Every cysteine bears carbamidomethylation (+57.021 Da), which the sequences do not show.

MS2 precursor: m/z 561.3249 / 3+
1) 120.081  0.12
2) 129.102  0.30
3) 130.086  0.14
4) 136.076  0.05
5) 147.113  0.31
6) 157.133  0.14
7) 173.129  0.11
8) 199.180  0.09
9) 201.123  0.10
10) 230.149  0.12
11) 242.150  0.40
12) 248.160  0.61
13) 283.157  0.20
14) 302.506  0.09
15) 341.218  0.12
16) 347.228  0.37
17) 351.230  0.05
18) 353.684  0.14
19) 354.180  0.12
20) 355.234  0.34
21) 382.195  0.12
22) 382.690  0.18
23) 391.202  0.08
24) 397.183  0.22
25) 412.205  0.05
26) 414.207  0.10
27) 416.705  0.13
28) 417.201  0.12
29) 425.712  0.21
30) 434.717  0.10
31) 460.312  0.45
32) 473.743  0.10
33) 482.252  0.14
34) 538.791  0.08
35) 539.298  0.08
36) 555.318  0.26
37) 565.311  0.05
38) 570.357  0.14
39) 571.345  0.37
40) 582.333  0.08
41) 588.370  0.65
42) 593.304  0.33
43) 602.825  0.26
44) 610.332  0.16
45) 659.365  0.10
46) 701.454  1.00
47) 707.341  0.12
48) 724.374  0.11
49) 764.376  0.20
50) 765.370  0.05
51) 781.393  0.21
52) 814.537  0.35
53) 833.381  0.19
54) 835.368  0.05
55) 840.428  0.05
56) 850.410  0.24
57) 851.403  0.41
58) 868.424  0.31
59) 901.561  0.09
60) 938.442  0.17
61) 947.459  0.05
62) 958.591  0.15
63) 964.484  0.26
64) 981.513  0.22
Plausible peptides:
- QERPVNGSLLQLVTK (99%)
PTMs: none | Monoisotopic mass: 1680.9523 Da | Precursor mass error: +0.4 ppm | From protein: Dihydropteridine reductase (100114241, A0A7M7G7Z3) | Taxon: Nasonia vitripennis | Stretches of unproven order: Q1-R3, P4-V5
Labelled peaks:
m/z 129.102: y(1)-H2O
m/z 130.086: y(1)-NH3
m/z 147.113: y(1)
m/z 173.129: SL-CO internal
m/z 201.123: SL internal
m/z 230.149: y(2)-H2O
m/z 242.150: LQ internal
m/z 248.160: y(2)
m/z 341.218: QLV internal
m/z 347.228: y(3)
m/z 351.230: y(6)(2+)
m/z 353.684: b(6)-H2O(2+)
m/z 354.180: b(6)-NH3(2+)
m/z 355.234: LLQ internal
m/z 382.195: b(7)-H2O(2+)
m/z 382.690: b(7)-NH3(2+)
m/z 391.202: b(7)(2+)
m/z 397.183: b(3)-NH3
m/z 414.207: b(3)
m/z 425.712: b(8)-H2O(2+)
m/z 434.717: b(8)(2+)
m/z 460.312: y(4)
m/z 482.252: b(9)-H2O(2+)
m/z 538.791: b(10)-H2O(2+)
m/z 555.318: precursor-H2O(3+)
m/z 570.357: y(5)-H2O
m/z 571.345: y(5)-NH3
m/z 582.333: a(5)
m/z 588.370: y(5)
m/z 593.304: b(5)-NH3
m/z 602.825: b(11)-H2O(2+)
m/z 610.332: b(5)
m/z 659.365: b(12)-H2O(2+)
m/z 701.454: y(6)
m/z 707.341: b(6)-NH3
m/z 724.374: b(6)
m/z 781.393: b(7)
m/z 814.537: y(7)
m/z 840.428: a(8)
m/z 850.410: b(8)-H2O
m/z 851.403: b(8)-NH3
m/z 868.424: b(8)
m/z 901.561: y(8)
m/z 958.591: y(9)
m/z 964.484: b(9)-NH3
m/z 981.513: b(9)

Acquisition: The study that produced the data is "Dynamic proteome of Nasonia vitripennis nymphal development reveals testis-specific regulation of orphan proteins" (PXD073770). This sample is of Nasonia vitripennis origin. Enzyme used for proteolysis: trypsin. The mass spectrometer used for acquisition was Q Exactive HF.